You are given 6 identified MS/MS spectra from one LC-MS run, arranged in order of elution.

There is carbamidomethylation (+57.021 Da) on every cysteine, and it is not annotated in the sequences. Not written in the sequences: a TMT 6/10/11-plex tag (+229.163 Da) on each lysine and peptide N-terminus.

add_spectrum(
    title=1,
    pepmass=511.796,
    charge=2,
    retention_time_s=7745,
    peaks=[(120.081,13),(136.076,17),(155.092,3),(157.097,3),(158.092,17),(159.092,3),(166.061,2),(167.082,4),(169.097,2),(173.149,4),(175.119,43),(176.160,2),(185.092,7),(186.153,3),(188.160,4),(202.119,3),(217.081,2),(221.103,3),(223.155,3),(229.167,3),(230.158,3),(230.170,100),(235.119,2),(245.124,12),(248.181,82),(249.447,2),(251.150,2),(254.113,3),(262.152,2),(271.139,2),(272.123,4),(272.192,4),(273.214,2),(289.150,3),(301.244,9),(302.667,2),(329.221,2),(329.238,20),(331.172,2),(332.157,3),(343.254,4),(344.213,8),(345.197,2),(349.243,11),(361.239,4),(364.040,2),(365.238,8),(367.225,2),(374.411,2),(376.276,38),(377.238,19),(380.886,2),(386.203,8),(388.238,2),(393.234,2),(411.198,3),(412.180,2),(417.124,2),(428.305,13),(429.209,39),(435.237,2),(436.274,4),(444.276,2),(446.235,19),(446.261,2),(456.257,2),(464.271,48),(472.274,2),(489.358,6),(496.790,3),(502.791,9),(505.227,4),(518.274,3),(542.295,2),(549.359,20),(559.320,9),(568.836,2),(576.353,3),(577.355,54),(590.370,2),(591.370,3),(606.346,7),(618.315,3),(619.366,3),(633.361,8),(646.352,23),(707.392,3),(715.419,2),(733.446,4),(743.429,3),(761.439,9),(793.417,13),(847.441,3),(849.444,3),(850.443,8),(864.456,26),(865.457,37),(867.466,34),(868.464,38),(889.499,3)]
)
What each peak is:
y1	175.119
y2	262.152
y4	446.235
y5	559.320
y6	646.352
b1	377.238
b2	464.271
b3	577.355
b5	761.439
y1-NH3	158.092
y2-NH3	245.124
y3-H2O	331.172
y3-NH3	332.157
y4-NH3	429.209
y5-NH3	542.295
b2-H2O	446.261
b5-H2O	743.429
a1	349.243
a2	436.274
a3	549.359
a5	733.446
prec-H2O++	502.791
internal PSS-H2O	254.113
internal PSS	272.123
imm. F	120.081
intact tag	230.170
Best hit: FSLPSSR [good, 90%]
Cleavages seen: 5 of 6

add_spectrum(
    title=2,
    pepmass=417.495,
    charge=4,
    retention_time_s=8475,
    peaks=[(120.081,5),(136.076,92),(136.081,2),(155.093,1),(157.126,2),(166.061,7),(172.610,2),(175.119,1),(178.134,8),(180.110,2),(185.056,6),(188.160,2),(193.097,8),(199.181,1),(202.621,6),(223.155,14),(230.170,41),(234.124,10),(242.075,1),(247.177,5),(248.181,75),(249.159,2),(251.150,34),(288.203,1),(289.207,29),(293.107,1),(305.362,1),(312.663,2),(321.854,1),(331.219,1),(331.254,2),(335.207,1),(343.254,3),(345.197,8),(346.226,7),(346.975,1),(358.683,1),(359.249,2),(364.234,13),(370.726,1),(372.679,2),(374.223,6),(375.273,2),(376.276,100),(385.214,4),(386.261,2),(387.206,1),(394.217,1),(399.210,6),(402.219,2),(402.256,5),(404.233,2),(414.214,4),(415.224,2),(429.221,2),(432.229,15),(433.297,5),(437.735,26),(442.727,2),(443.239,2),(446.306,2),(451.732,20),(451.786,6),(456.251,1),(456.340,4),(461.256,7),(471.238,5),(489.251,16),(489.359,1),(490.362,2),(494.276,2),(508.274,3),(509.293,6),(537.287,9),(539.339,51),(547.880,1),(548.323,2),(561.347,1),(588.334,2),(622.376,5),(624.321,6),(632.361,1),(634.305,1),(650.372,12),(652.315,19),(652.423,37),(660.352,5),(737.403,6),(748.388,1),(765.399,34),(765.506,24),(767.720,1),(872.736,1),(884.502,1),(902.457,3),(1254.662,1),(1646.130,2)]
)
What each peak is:
y1	376.276
y2	539.339
y3	652.423
y4	765.506
y5++	451.786
b1	345.197
b2	432.229
b3	489.251
b4	652.315
b5	765.399
b6	902.457
b6++	451.732
b7++	508.274
y1-NH3	359.249
b2-H2O	414.214
b3-H2O	471.238
b4-H2O	634.305
b6-H2O++	442.727
a2	404.233
a3	461.256
a4	624.321
a5	737.403
internal LH-CO	223.155
internal LH	251.150
internal LHL	364.234
imm. Y	136.076
intact tag	230.170
Best hit: DSGYLHLLYK [firm, 99%]
Cleavages seen: 9 of 9

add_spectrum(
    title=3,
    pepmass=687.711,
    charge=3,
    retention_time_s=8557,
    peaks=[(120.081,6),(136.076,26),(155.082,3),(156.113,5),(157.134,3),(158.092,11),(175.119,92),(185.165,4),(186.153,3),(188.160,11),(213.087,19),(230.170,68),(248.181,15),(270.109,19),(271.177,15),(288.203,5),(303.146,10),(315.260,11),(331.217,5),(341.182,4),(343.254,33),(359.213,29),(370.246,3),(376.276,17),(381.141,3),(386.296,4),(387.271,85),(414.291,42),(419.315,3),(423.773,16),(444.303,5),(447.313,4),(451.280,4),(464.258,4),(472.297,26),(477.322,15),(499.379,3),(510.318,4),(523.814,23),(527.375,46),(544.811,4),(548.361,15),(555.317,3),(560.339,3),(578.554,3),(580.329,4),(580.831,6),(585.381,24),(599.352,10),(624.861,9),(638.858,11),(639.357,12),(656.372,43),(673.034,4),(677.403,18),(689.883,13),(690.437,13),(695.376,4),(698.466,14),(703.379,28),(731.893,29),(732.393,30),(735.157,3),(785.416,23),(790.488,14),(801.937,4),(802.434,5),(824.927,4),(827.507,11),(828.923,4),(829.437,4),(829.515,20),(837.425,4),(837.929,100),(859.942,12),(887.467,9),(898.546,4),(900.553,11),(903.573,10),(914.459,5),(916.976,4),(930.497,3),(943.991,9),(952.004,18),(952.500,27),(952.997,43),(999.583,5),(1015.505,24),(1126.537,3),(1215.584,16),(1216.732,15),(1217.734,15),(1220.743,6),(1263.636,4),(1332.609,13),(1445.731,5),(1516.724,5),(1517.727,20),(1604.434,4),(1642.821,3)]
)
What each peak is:
y1	175.119
y2	288.203
y3	387.271
y5	599.352
y6	656.372
y7	785.416
y8	914.459
y9	1015.505
y11	1215.584
y15++	859.942
b1	343.254
b2	414.291
b3	527.375
b4	690.437
b5++	423.773
b7++	523.814
b9++	638.858
b10++	703.379
b11++	731.893
b13++	837.929
b14++	887.467
y1-NH3	158.092
y2-NH3	271.177
y3-NH3	370.246
y10-H2O	1126.537
y13-NH3	1517.727
b5-NH3	829.515
b6-NH3	900.553
b13-H2O++	828.923
a1	315.260
a2	386.296
a3	499.379
internal GP	155.082
internal PD	213.087
internal GPD	270.109
imm. Y	136.076
intact tag	230.170
b9++ iso1	639.357
b11++ iso1	732.393
Best hit: LAIYRAETEEGPDVLR [firm, 99%]
Cleavages seen: 13 of 15
Likely interfering peptide: EIIIEATK/2 at m/z 687.93, with y1 376.276, b2 472.297, y2 477.322, y3 548.361, b3 585.381, y4 677.403, b4 698.466, y5 790.488, b5 827.507, b6 898.546, y6 903.573

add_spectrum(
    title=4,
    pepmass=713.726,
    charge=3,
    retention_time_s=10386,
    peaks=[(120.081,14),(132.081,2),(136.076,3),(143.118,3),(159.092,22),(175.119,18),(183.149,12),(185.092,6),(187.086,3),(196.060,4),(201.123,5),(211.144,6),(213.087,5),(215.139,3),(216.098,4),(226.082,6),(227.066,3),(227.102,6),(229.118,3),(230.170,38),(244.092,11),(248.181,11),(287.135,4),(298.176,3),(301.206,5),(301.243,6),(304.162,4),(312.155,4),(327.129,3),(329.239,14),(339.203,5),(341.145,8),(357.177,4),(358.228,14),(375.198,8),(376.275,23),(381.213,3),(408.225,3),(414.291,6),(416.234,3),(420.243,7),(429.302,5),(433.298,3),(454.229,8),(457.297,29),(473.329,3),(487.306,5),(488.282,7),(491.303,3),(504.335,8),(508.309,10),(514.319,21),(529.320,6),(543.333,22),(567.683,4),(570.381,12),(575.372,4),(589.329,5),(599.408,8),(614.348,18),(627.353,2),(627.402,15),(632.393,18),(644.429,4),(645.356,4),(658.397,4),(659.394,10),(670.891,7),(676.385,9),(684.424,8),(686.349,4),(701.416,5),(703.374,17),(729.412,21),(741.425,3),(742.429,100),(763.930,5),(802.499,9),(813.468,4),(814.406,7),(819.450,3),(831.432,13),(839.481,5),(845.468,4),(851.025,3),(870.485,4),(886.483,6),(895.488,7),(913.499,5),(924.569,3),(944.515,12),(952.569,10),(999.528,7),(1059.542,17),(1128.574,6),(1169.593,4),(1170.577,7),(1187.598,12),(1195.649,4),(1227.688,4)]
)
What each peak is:
y1	175.119
y2	304.162
y3	375.198
y4	488.282
y5	589.329
y6	703.374
y7	831.432
y8	944.515
y9	1059.542
y10	1187.598
b1	329.239
b2	457.297
b3	514.319
b4	627.402
b5	742.429
b6	839.481
b7	952.569
b9	1195.649
y2-NH3	287.135
y6-NH3	686.349
y7-NH3	814.406
y10-H2O	1169.593
y10-NH3	1170.577
a1	301.243
a2	429.302
a4	599.408
a7	924.569
internal PLQ	339.203
internal LQD	357.177
internal DPLQ	454.229
intact tag	230.170
Best hit: VQGLDPLQDLQNTLAER [firm, 99%]
Cleavages seen: 16 of 16

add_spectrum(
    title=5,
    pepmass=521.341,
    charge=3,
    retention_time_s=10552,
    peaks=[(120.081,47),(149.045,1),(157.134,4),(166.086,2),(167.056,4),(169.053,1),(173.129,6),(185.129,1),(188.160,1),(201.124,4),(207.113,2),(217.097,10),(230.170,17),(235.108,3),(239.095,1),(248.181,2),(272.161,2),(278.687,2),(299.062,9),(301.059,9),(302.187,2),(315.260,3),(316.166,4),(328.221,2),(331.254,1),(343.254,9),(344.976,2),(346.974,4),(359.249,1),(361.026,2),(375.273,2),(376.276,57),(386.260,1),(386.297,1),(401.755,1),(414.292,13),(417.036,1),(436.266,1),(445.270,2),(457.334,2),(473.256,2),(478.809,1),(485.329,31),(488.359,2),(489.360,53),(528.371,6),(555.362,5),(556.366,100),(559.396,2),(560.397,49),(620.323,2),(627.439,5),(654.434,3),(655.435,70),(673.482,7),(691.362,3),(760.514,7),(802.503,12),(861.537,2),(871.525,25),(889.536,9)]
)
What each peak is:
y1	376.276
y2	489.360
y3	560.397
y4	673.482
y5	760.514
b1	343.254
b2	414.292
b3	485.329
b4	556.366
b5	655.435
b6	802.503
b7	889.536
y1-NH3	359.249
b7-H2O	871.525
a1	315.260
a2	386.297
a3	457.334
a4	528.371
a5	627.439
a7	861.537
internal LA-CO	157.134
internal SL-CO	173.129
internal LA	185.129
internal SL	201.124
internal FS-CO	207.113
internal FS-H2O	217.097
internal FS	235.108
internal SLA	272.161
imm. F	120.081
intact tag	230.170
Best hit: LAAAVFSLAIK [firm, 99%]
Cleavages seen: 10 of 10

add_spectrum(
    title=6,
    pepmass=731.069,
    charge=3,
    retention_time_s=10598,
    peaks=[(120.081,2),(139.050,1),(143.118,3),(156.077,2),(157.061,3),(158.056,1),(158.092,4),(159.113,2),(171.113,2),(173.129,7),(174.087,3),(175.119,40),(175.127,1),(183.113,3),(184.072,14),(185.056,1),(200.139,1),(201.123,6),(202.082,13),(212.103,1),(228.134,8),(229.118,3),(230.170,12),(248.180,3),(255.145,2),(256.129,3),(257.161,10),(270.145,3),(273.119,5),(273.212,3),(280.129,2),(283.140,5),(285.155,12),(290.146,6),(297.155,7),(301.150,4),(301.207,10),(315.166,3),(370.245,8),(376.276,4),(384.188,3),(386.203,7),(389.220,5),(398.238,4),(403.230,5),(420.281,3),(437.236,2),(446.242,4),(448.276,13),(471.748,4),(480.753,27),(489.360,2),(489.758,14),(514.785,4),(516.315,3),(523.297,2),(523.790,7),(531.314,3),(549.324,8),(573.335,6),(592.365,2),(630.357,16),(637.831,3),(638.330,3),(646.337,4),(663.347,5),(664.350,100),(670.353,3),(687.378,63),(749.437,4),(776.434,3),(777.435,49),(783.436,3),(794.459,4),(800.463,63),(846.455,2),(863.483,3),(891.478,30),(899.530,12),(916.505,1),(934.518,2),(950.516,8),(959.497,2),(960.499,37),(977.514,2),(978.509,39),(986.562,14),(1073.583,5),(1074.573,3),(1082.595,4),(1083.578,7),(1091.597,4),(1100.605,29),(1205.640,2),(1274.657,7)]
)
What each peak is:
y1	175.119
y2	290.146
y3	403.230
y4	516.315
y5	573.335
y6	630.357
y7	687.378
y8	800.463
y9	899.530
y10	986.562
y11	1100.605
b1	301.207
b2	448.276
b3	549.324
b4	664.350
b5	777.435
b6	891.478
b7	978.509
b8	1091.597
b9	1205.640
y1-NH3	158.092
y2-NH3	273.119
y3-NH3	386.203
y7-NH3	670.353
y8-NH3	783.436
y11-H2O	1082.595
y11-NH3	1083.578
b3-H2O	531.314
b4-H2O	646.337
b7-H2O	960.499
b8-H2O	1073.583
b8-NH3	1074.573
b10-H2O	1274.657
a1	273.212
a2	420.281
a5	749.437
a6	863.483
a7	950.516
internal LG-CO	143.118
internal LG	171.113
internal SI-CO	173.129
internal NS-CO	174.087
internal SI-H2O	183.113
internal NS-H2O	184.072
internal LN-CO	200.139
internal SI	201.123
internal NS	202.082
internal LN	228.134
internal DL	229.118
internal NSV-H2O	283.140
internal LGGG	285.155
internal LNS-H2O	297.155
internal NSV	301.150
internal LNS	315.166
imm. F	120.081
intact tag	230.170
Best hit: AFTDLNSINSVLGGGILDR [firm, 99%]
Cleavages seen: 18 of 18

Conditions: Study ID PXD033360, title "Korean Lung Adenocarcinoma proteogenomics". In terms of species, the sample is from Homo sapiens. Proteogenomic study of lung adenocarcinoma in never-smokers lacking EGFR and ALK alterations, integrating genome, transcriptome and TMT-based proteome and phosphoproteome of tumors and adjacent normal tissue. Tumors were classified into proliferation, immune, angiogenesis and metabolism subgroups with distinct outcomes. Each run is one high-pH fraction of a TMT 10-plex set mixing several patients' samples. Experimental condition: material: lung tissue; clinical group: never-smoker lung adenocarcinoma without EGFR or ALK alteration; extract: tryptic peptides, high-pH reversed-phase fraction, global proteome; fraction: 17. The digestion used trypsin. MS/MS on Q Exactive, fragmentation by HCD.